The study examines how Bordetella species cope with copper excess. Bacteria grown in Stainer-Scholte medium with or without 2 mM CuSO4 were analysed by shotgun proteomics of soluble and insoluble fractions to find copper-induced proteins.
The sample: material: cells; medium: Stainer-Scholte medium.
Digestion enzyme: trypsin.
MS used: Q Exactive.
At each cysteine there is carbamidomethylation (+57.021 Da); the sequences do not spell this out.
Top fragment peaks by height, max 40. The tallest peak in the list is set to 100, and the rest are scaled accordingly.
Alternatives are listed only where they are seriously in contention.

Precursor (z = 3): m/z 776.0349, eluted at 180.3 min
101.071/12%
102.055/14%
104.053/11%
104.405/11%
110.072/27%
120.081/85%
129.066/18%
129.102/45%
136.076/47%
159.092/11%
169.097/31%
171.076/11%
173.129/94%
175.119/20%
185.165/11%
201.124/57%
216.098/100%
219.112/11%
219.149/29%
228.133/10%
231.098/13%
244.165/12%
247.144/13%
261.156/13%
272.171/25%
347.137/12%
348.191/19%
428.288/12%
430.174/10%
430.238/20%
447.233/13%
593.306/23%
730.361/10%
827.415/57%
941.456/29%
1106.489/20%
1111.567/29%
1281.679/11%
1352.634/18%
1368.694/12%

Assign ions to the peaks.
175.119 (y1) | 272.171 (y2) | 430.238 (y4) | 593.306 (y5) | 730.361 (y6) | 827.415 (y7) | 941.456 (y8) | 1111.567 (y10) | 1281.679 (y12) | 1368.694 (y13) | 216.098 (b2) | 347.137 (b3) | 430.174 (b4-H2O) | 219.112 (internal-FA) | 228.133 (internal-LN) | 231.098 (internal-TE) | 102.055 (imm(E)) | 104.053 (imm(M)) | 110.072 (imm(H)) | 120.081 (imm(F)) | 136.076 (imm(Y))

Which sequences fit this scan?
1. TNMTEFAYSGLGLNPHYGTPR | 99%

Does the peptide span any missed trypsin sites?
No site was missed.

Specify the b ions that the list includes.
b2 and b3.

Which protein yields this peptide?
Amidase (L490_2816, A0ABR4RC03), residues 121 to 141.